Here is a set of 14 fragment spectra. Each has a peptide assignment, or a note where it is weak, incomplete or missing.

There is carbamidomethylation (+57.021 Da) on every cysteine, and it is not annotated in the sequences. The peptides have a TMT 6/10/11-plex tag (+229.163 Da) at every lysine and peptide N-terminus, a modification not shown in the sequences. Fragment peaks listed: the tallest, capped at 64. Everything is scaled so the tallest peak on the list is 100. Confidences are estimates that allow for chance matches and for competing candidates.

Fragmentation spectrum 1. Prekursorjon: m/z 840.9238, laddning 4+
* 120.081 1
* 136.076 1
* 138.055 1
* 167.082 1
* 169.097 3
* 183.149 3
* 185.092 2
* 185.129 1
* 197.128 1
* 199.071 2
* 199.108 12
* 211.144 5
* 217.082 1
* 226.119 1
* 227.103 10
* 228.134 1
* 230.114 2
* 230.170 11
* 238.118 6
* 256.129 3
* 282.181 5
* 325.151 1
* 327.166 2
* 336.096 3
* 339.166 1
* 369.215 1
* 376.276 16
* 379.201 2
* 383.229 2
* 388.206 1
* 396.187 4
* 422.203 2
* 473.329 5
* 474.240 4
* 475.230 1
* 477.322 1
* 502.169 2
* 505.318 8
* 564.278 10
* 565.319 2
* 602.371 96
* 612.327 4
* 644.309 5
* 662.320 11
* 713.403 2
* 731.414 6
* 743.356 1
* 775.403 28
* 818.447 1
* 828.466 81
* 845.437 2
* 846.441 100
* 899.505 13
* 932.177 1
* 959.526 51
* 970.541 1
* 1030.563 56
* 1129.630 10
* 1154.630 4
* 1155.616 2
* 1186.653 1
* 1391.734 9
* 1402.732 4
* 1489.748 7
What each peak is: SP-H2O internal (167.082), PA internal (169.097), PL-CO internal (183.149), SP internal (185.092), LA internal (185.129), SE-H2O internal (199.071), TP internal (199.108), PL internal (211.144), SE internal (217.082), PE internal (227.103), AVG internal (228.134), SAA internal (230.114), cleaved tag (230.170), PSA-H2O internal (238.118), PSA internal (256.129), PLA internal (282.181), PSAA internal (327.166), PAS[+79.9663] internal (336.096), SPLA internal (369.215), y1 (376.276), PLAT internal (383.229), b2 (474.240), y2 (505.318), y3 (602.371), y10-H3PO4^2 (612.327), b4-H2O (644.309), b4 (662.320), y4-H2O (713.403), y4 (731.414), b5 (775.403), a6 (818.447), y5 (828.466), b6 (846.441), y6 (899.505), b7 (959.526), y7 (970.541), b8 (1030.563), b9 (1129.630), y9 (1154.630), b10 (1186.653), y12-H3PO4 (1391.734), b12 (1402.732), b13 (1489.748)
Matches:
#1 EDSTLALAVGSESPLATPAS[+79.9663]PSAAPEPEK (confidence 95%)
Chemical formula: C137[13C]8H237N32[15N]2O54P
Error: -3.9 ppm
Share of listed intensity explained: 93%
Backbone bonds with an ion: 18 of 28
Measured neutral mass: 3359.666 Da
Order not fixed by the main ion series: E1-D2, S3-T4, S11-E12, P14-S20, P21-S22

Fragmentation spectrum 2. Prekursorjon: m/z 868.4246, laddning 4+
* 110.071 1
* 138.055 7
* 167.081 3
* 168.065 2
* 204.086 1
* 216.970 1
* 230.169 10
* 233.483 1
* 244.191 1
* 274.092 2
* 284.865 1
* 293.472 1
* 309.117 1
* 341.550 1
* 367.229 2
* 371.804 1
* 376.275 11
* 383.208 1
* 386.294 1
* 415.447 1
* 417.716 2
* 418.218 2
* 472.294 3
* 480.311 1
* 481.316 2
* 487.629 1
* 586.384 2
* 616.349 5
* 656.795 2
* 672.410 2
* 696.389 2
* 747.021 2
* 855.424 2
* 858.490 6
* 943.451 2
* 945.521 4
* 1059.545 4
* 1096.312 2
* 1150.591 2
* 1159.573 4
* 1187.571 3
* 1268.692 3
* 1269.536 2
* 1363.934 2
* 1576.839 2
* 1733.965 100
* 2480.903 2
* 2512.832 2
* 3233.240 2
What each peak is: immonium H (110.071), cleaved tag (230.169), b1 (367.229), y1 (376.275), b5-H2O^2 (383.208), b2 (480.311), b4 (696.389), y6 (858.490), b6 (943.451), y7 (945.521), a8 (1159.573), b8 (1187.571), y10 (1268.692)
Matches:
#1 HISESCPFPS[+79.9663]PGGQLAEVHSVSPEQGAK (confidence 85%)
Chemical formula: C142[13C]8H235N38[15N]2O50PS
Error: -1.4 ppm
Share of listed intensity explained: 23%
Backbone bonds with an ion: 9 of 27
Measured neutral mass: 3469.669 Da
Order not fixed by the main ion series: S3-E4, S5-C6, P7-F8, P9-V18, H19-V21, P23-A27

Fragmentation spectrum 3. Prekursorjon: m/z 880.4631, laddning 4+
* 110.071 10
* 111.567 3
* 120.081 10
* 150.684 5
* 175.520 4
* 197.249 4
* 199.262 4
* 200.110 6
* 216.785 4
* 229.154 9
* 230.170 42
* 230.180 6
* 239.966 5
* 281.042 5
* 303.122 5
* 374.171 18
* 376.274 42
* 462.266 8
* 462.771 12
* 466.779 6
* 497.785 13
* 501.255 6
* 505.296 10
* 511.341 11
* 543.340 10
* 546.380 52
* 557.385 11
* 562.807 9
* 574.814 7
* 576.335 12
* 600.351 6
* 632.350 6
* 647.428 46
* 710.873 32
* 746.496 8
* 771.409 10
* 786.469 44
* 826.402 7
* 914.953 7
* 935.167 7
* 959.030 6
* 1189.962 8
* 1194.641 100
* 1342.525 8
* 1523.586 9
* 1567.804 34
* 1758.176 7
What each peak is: immonium H (110.071), immonium F (120.081), cleaved tag (230.170), PEF internal (374.171), y1 (376.274), b6^2 (462.266), b7^2 (497.785), b2 (505.296), y3 (546.380), b3 (576.335), y4 (647.428), b11^2 (710.873), y5 (746.496), b5 (786.469), b9 (1194.641), b12 (1567.804)
Matches:
#1 QFAPIHAEAPEFMEM[+15.9949]SVEQEILVTGIK (confidence 50%)
#2 QFAPIHAEAPEFM[+15.9949]EMSVEQEILVTGIK (confidence 40%)
Measured neutral mass: 3517.823 Da

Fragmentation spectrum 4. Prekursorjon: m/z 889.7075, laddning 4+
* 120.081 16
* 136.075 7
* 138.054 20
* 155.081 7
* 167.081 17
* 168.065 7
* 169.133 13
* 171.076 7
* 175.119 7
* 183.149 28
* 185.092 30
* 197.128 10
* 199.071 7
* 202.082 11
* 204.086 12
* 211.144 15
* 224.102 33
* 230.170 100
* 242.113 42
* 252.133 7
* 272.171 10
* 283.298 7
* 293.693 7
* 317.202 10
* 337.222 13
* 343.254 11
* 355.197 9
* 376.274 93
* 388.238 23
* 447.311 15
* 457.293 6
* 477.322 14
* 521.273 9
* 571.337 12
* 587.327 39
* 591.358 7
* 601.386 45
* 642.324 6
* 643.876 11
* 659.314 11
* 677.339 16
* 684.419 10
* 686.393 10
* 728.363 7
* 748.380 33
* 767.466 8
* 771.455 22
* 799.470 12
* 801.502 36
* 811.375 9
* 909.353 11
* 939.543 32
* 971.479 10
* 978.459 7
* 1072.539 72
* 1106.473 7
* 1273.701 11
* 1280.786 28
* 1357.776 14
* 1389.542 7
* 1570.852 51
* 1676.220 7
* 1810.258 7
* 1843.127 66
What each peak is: y1 (175.119), PSG-H2O internal (224.102), cleaved tag (230.170), PSG internal (242.113), y5^2 (252.133), b1 (343.254), GLPS internal (355.197), b2 (457.293), b3 (571.337), b9^2 (587.327), b10^2 (643.876), b4 (684.419), b5 (771.455), b7 (939.543), b17-H2O^2 (971.479), y11 (1072.539), b11 (1357.776), b14-H3PO4 (1570.852)
Matches:
#1 LNNLSPAPHLASGS[+79.9663]PPPGLPSGLPSGLQSGSPSR (confidence 55%)
#2 LNNLSPAPHLAS[+79.9663]GSPPPGLPSGLPSGLQSGSPSR (confidence 20%)
#3 LNNLSPAPHLASGSPPPGLPS[+79.9663]GLPSGLQSGSPSR (confidence 10%)
Measured neutral mass: 3554.801 Da

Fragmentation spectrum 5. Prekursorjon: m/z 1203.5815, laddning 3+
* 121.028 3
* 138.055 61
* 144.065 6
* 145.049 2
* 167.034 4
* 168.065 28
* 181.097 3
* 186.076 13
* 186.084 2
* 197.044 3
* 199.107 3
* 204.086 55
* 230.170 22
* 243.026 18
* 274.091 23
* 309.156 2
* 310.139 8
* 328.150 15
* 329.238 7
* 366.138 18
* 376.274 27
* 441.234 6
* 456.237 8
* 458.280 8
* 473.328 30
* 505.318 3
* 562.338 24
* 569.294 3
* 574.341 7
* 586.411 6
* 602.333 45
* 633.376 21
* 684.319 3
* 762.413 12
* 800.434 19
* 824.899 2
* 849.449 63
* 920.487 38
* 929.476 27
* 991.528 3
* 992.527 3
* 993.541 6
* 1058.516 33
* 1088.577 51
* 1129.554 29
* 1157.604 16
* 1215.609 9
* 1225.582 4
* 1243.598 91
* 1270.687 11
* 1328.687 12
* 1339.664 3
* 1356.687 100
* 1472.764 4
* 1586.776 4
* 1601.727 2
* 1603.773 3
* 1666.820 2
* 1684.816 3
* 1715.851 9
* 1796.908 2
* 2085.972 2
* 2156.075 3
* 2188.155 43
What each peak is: PT-H2O internal (181.097), PT internal (199.107), cleaved tag (230.170), PTE-H2O internal (310.139), PTE internal (328.150), b1 (329.238), y1 (376.274), LPTE internal (441.234), b2 (458.280), y2 (505.318), y3 (562.338), PTELQ internal (569.294), a4 (574.341), b4 (602.333), y4 (633.376), PTELQD internal (684.319), y5 (762.413), b6 (800.434), y6 (849.449), y7 (920.487), b7 (929.476), y8 (991.528), y8 isotope (992.527), b8 (1058.516), y9 (1088.577), b9 (1129.554), y10-H3PO4 (1157.604), a10 (1215.609), b10-H2O (1225.582), b10 (1243.598), y11-H3PO4 (1270.687), a11 (1328.687), b11-NH3 (1339.664), b11 (1356.687), y14-H3PO4 (1586.776), b15 (1796.908)
Matches:
#1 VEGSPTEEANLPTELQDNSLS[+79.9663]PAASEAGEK (confidence 99%)
Chemical formula: C143[13C]8H245N36[15N]2O61P
Error: +1.2 ppm
Share of listed intensity explained: 67%
Backbone bonds with an ion: 19 of 29
Measured neutral mass: 3607.723 Da
Order not fixed by the main ion series: G3-S4, P5-T6, P12-L15, Q16-S21

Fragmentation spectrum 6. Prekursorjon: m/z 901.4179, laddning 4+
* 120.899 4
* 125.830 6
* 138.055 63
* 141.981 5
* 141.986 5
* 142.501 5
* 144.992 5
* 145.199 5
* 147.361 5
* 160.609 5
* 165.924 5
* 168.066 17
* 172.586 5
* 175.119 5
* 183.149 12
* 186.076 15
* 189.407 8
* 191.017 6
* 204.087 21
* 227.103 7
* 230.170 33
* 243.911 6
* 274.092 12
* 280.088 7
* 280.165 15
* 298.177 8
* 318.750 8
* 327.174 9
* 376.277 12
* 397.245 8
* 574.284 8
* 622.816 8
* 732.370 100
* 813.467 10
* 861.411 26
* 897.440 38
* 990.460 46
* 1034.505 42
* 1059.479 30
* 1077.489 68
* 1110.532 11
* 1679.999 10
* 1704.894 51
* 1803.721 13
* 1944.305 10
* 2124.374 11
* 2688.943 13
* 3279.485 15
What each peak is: y1 (175.119), PE internal (227.103), cleaved tag (230.170), SPL-H2O internal (280.165), SPL internal (298.177), PLSV internal (397.245), b5 (732.370), b6 (861.411), y9 (897.440), b7 (990.460), y10 (1034.505), b8-H2O (1059.479), b8 (1077.489)
Matches:
#1 TATNDEESPLSVSS[+79.9663]PEGTGTWLHYTSGVGTGR (confidence 30%)
#2 TATNDEESPLS[+79.9663]VSSPEGTGTWLHYTSGVGTGR (confidence 10%)
#3 TATNDEESPLSVS[+79.9663]SPEGTGTWLHYTSGVGTGR (confidence 10%)
#4 TATNDEESPLSVSSPEGT[+79.9663]GTWLHYTSGVGTGR (confidence 5%)
Measured neutral mass: 3601.642 Da

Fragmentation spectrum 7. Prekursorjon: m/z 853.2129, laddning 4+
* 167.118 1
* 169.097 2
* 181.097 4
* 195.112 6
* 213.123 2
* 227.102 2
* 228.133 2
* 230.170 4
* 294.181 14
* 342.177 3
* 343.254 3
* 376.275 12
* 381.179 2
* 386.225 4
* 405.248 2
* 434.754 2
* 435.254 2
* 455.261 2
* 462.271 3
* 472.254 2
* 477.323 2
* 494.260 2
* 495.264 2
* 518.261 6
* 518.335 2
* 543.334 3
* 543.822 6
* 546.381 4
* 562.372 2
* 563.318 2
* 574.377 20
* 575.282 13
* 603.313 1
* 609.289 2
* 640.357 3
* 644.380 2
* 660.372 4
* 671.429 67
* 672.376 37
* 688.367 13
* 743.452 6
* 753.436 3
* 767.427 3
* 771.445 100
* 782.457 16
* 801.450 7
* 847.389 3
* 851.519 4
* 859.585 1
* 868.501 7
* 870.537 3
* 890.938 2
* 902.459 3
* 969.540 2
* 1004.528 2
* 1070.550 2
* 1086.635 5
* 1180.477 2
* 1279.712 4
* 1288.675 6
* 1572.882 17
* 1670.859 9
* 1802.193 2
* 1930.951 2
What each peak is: PP-CO internal (167.118), PA internal (169.097), PP internal (195.112), PE internal (227.102), cleaved tag (230.170), VPP internal (294.181), b1 (343.254), y1 (376.275), PPEG internal (381.179), PAPPV internal (462.271), y2 (477.323), PPEGL internal (494.260), PPPPE internal (518.261), b3 (543.334), y3 (574.377), PPPPEG internal (575.282), y10-H3PO4^2 (640.357), a4 (644.380), y4 (671.429), b4 (672.376), a5 (743.452), b5-H2O (753.436), b5 (771.445), y6-H2O (851.519), b6 (868.501), y10-H3PO4 (1279.712), y13-H3PO4 (1572.882), y13 (1670.859)
Matches:
#1 LAEEVPPPPEGLIPAPPVPETT[+79.9663]PTPPTK (confidence 70%)
#2 LAEEVPPPPEGLIPAPPVPET[+79.9663]TPTPPTK (confidence 20%)
Measured neutral mass: 3408.822 Da

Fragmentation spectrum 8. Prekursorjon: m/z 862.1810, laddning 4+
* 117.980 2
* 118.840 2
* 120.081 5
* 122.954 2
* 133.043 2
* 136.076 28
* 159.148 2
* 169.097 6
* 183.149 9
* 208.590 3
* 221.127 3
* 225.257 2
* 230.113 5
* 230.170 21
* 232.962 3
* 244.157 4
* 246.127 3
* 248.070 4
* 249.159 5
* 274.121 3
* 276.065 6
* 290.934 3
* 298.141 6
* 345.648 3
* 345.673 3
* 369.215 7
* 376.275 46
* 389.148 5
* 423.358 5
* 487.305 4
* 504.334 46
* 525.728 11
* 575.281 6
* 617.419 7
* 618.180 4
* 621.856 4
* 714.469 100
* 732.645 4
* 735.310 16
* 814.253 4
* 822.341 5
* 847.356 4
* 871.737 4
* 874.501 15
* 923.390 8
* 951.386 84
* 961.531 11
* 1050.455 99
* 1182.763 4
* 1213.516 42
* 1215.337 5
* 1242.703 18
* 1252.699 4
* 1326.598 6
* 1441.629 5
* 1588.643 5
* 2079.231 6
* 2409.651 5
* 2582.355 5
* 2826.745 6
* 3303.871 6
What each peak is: immonium F (120.081), immonium C(cam) (133.043), immonium Y (136.076), PA internal (169.097), QT internal (230.113), cleaved tag (230.170), y2-NH3^2 (244.157), CL-CO internal (246.127), CS internal (248.070), CL internal (274.121), DC internal (276.065), PALS internal (369.215), y1 (376.275), LDC internal (389.148), y2-NH3 (487.305), y2 (504.334), b3 (575.281), y3 (617.419), y9^2 (621.856), y4 (714.469), b4 (735.310), b5 (822.341), y5 (874.501), a6 (923.390), b6 (951.386), y6 (961.531), b7 (1050.455), b8 (1213.516), y9 (1242.703), b9 (1326.598), b10 (1441.629)
Matches:
#1 QCGCSEVYLDCLQTFLPALSCPLQK (confidence 99%)
Chemical formula: C144[13C]8H243N35[15N]2O45S4
Error: -0.2 ppm
Share of listed intensity explained: 83%
Backbone bonds with an ion: 15 of 24
Measured neutral mass: 3444.695 Da
Order not fixed by the main ion series: Q1-G3, C11-L16, P17-L19

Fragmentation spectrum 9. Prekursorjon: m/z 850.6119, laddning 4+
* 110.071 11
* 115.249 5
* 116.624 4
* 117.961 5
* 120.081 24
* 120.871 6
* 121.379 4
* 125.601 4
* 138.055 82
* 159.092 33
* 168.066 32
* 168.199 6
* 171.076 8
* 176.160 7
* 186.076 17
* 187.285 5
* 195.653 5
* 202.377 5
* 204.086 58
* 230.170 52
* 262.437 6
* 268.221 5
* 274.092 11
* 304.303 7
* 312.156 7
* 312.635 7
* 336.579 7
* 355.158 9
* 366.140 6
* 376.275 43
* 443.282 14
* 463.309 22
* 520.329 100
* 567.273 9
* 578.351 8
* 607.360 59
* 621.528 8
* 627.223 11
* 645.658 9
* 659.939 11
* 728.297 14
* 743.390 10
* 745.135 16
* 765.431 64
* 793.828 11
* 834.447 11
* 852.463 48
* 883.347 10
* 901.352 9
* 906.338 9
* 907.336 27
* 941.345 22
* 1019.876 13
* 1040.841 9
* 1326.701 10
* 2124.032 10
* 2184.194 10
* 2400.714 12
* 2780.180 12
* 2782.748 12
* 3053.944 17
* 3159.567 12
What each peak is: immonium H (110.071), immonium F (120.081), immonium W (159.092), cleaved tag (230.170), y1 (376.275), y2 (463.309), y3 (520.329), y4 (607.360), b9^2 (627.223), b11-H3PO4^2 (728.297), y6 (765.431), y7-H2O (834.447), y7 (852.463), b13^2 (906.338), b6 (907.336), b14-NH3^2 (941.345)
Matches:
#1 GNSS[+79.9663]DHEGCWNEESWTFSQSGTSGSK (confidence 45%)
#2 GNS[+79.9663]SDHEGCWNEESWTFSQSGTSGSK (confidence 45%)
Measured neutral mass: 3398.418 Da

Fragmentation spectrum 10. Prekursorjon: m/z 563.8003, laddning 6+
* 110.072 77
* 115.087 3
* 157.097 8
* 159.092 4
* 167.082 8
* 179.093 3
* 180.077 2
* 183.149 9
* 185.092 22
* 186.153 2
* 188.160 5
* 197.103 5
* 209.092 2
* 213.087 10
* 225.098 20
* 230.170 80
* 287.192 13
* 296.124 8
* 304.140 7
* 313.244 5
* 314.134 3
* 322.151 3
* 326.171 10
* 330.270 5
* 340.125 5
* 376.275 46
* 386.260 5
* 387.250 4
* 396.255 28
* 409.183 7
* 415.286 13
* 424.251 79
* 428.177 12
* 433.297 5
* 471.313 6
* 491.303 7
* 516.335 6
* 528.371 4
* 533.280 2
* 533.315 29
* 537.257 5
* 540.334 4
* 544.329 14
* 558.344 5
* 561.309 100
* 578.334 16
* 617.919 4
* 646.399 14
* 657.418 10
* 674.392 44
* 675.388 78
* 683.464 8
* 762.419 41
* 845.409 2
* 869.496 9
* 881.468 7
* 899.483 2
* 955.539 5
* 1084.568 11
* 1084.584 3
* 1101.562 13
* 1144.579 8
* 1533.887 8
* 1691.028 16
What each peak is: immonium H (110.072), PS-CO internal (157.097), PS-H2O internal (167.082), PS internal (185.092), SH-CO internal (197.103), DP internal (213.087), SH internal (225.098), cleaved tag (230.170), b1 (287.192), PSE-H2O internal (296.124), PSH-H2O internal (304.140), PSE internal (314.134), PSH internal (322.151), PLD internal (326.171), y1 (376.275), a2 (396.255), PSHS internal (409.183), GK internal (415.286), b2 (424.251), PSEN internal (428.177), y2 (491.303), LGK internal (528.371), y8-H2O^2 (533.280), a3 (533.315), GKE internal (544.329), b3 (561.309), y3 (578.334), a4 (646.399), LGKE internal (657.418), b4 (674.392), y4 (675.388), y5 (762.419), y6-H2O (881.468), y6 (899.483), b8 (1101.562)
Matches:
#1 GHHLPSENLGKEPLDPDPSHSPSDK (confidence 90%)
Chemical formula: C139[13C]12H236N37[15N]3O47
Error: -1.1 ppm
Share of listed intensity explained: 84%
Backbone bonds with an ion: 11 of 24
Measured neutral mass: 3376.758 Da
Order not fixed by the main ion series: P5-N8, L9-S19

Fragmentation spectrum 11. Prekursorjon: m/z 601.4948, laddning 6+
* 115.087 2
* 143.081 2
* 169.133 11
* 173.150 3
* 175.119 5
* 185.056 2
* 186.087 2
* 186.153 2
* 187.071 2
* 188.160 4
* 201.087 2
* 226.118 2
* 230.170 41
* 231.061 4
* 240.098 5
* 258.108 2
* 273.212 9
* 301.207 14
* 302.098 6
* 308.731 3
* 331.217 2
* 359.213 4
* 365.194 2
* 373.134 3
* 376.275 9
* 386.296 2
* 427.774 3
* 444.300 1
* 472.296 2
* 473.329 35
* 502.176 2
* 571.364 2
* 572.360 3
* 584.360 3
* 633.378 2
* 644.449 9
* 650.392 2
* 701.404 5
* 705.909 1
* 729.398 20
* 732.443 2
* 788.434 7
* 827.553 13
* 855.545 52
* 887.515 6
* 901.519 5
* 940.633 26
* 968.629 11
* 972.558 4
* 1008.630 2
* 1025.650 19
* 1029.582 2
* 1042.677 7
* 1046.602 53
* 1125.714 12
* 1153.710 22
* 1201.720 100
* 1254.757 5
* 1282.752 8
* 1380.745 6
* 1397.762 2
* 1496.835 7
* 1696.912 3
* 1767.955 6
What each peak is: y1 (175.119), cleaved tag (230.170), DAA internal (258.108), DDA internal (302.098), y3^2 (331.217), DDAA internal (373.134), PEK internal (584.360), b2 (644.449), b9^2 (705.909), a4 (827.553), b4 (855.545), y5 (887.515), a5 (940.633), b5 (968.629), b6-NH3 (1008.630), b6 (1025.650), a7 (1125.714), b7 (1153.710), a8 (1254.757), b8 (1282.752), y9-NH3 (1380.745), y9 (1397.762), y10 (1496.835), y12 (1696.912), y13 (1767.955)
Matches:
#1 GKPNIGQEQPVDDAAEVPQREPEKER (confidence 99%)
Chemical formula: C146[13C]12H258N41[15N]3O51
Error: -0.3 ppm
Share of listed intensity explained: 44%
Backbone bonds with an ion: 14 of 25
Measured neutral mass: 3602.925 Da
Order not fixed by the main ion series: G1-K2, P3-N4, P10-D13, A15-E16, P18-E21, P22-E23, K24-E25

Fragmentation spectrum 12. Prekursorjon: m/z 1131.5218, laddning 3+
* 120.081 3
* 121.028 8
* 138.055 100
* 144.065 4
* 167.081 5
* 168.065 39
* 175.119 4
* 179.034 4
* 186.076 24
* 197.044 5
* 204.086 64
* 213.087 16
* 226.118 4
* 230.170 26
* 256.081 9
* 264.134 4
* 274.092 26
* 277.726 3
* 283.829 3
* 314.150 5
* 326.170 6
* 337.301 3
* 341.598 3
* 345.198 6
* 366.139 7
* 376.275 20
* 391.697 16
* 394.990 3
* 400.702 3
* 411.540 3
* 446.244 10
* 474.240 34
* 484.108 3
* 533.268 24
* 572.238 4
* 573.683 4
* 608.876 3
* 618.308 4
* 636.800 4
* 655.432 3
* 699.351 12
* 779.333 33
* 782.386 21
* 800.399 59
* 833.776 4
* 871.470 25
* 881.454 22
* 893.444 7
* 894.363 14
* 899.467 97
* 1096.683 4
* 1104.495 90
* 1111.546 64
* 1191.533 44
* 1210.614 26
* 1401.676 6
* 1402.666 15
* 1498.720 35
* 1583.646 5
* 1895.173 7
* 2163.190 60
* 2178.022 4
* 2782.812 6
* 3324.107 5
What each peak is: immonium F (120.081), y1 (175.119), PD internal (213.087), PQ internal (226.118), cleaved tag (230.170), PID internal (326.170), b1 (345.198), a2 (446.244), b2 (474.240), y4 (533.268), PIDMD internal (572.238), b4 (699.351), y6 (779.333), b5-H2O (782.386), b5 (800.399), a6 (871.470), b6-H2O (881.454), y7 (894.363), b6 (899.467), y9 (1104.495), b8 (1111.546), y10 (1191.533), b9 (1210.614), y12 (1401.676), y13 (1498.720)
Matches:
#1 DEPQTVPDVPSFGES[+79.9663]PPLSPIDMDTQER (confidence 80%)
#2 DEPQTVPDVPS[+79.9663]FGESPPLSPIDMDTQER (confidence 20%)
Measured neutral mass: 3391.544 Da

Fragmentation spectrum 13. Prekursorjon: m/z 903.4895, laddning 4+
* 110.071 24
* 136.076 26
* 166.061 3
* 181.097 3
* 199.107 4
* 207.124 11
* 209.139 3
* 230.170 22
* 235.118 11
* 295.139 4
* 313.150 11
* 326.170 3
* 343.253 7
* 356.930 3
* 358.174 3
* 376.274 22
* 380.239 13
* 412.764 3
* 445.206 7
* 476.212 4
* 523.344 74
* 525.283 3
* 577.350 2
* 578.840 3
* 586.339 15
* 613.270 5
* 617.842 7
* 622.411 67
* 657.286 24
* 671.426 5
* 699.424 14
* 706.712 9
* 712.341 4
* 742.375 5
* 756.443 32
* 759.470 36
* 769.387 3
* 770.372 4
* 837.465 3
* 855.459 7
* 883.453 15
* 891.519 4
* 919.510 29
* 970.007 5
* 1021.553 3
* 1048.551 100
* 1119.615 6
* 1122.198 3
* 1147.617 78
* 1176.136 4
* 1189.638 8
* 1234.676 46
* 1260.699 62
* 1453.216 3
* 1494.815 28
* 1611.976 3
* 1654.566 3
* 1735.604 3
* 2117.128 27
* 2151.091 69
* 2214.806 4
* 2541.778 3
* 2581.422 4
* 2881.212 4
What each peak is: immonium H (110.071), immonium Y (136.076), PT-H2O internal (181.097), PT internal (199.107), PH-CO internal (207.124), cleaved tag (230.170), PH internal (235.118), PTN-H2O internal (295.139), PTN internal (313.150), PDL internal (326.170), b1 (343.253), PPY internal (358.174), y1 (376.274), y4^2 (380.239), PPYS internal (445.206), PTNY internal (476.212), y2 (523.344), b3 (586.339), PTNYH internal (613.270), y8^2 (617.842), y3 (622.411), PPYSPD internal (657.286), a4 (671.426), b4 (699.424), PTNYHV internal (712.341), b5 (756.443), y4 (759.470), b6 (919.510), b15^2 (970.007), b7 (1048.551), y7-H2O (1119.615), b8 (1147.617), y8 (1234.676), b9 (1260.699), b11 (1494.815), y16 (2117.128), b17 (2151.091)
Matches:
#1 LNELGYEVLPHPPYSPDLLPTNYHVFK (confidence 99%)
Chemical formula: C166[13C]8H258N36[15N]2O45
Error: +0.3 ppm
Share of listed intensity explained: 89%
Backbone bonds with an ion: 16 of 26
Measured neutral mass: 3609.929 Da
Order not fixed by the main ion series: N2-E3, P10-H11, P12-S15, P16-D17, P20-Y23

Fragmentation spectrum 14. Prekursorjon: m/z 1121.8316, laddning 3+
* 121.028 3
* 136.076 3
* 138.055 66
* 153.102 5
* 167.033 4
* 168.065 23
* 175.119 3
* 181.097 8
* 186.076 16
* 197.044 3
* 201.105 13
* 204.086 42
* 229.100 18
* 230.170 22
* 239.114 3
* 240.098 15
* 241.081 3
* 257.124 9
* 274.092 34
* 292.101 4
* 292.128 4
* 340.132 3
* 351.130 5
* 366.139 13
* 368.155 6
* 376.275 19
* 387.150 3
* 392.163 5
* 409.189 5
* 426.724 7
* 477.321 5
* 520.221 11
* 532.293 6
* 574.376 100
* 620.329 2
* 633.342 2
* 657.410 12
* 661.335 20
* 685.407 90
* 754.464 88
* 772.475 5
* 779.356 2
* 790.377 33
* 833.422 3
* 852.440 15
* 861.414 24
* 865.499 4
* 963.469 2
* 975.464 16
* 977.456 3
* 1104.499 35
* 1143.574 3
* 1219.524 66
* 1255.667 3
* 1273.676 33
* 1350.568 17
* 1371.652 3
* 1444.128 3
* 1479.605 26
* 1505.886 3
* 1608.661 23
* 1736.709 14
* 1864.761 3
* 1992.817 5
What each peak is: immonium Y (136.076), PM-CO internal (201.105), PM internal (229.100), cleaved tag (230.170), QQ internal (257.124), YQ internal (292.128), y1 (376.275), EEQ internal (387.150), PMY internal (392.163), y5^2 (426.724), y2 (477.321), QPMY internal (520.221), b4 (532.293), y3 (574.376), a5 (633.342), y4-H3PO4 (657.410), b5 (661.335), y5-H3PO4 (754.464), b6 (790.377), a7 (833.422), y5 (852.440), b7 (861.414), y6-NH3 (963.469), b8 (975.464), b9 (1104.499), y7 (1143.574), b10 (1219.524), y9-H3PO4 (1273.676), b11 (1350.568), y9 (1371.652), b12 (1479.605), b13 (1608.661), b14 (1736.709), b15 (1864.761), b16 (1992.817)
Matches:
#1 GSGTEEANEDMEEQQQPMYQPT[+79.9663]PTK (confidence 99%)
Chemical formula: C131[13C]8H218N33[15N]2O55PS2
Error: +0.1 ppm
Share of listed intensity explained: 64%
Backbone bonds with an ion: 18 of 24
Measured neutral mass: 3362.473 Da
Order not fixed by the main ion series: G1-T4, P17-M18, Y19-Q20, P21-T22

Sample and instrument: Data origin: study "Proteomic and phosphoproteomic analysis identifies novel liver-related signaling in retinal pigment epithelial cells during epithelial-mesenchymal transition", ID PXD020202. organism=Homo sapiens. The study examines early signaling and protein abundance changes during epithelial-mesenchymal transition of human induced pluripotent stem cell-derived retinal pigment epithelium monolayers. EMT was induced by enzymatic dissociation or by co-treatment with TGF-beta and TNF-alpha, and the proteome and phosphoproteome were measured at 1 hour and 12 hours. Ten samples were multiplexed with TMT 10-plex. Protease for the digest: trypsin. MS instrument: Q Exactive. Note that fragments of known charge are reported as if singly charged.